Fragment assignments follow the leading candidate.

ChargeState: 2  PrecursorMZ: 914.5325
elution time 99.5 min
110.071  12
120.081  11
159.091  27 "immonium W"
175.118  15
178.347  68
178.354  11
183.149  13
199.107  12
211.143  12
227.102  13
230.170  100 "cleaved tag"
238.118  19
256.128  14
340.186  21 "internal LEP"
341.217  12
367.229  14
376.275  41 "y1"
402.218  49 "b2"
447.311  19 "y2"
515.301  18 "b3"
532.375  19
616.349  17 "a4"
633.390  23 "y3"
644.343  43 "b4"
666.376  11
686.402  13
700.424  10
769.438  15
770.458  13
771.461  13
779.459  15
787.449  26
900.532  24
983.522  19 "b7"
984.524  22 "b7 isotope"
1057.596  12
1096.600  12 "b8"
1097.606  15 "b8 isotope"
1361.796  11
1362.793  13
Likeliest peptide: (tmt)-GDLEPLELVWAK(tmt)
Conf.: 0.99
Elemental formula: C80[13C]8H140N16[15N]2O23; Theoretical neutral mass: 1827.0548 Da; Precursor error: -2.4 ppm; Matched intensity: 50%; Precursor neutral mass: 1827.050 Da

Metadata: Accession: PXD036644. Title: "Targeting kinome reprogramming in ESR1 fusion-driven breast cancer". Organisms in this study: Homo sapiens and Mus musculus. Sample conditions: material: patient-derived xenograft tumor; clinical group: ER-positive breast cancer; fraction: 05. Protease for the digest: trypsin. The fragmentation method was HCD, and the measurements were made on LTQ Orbitrap.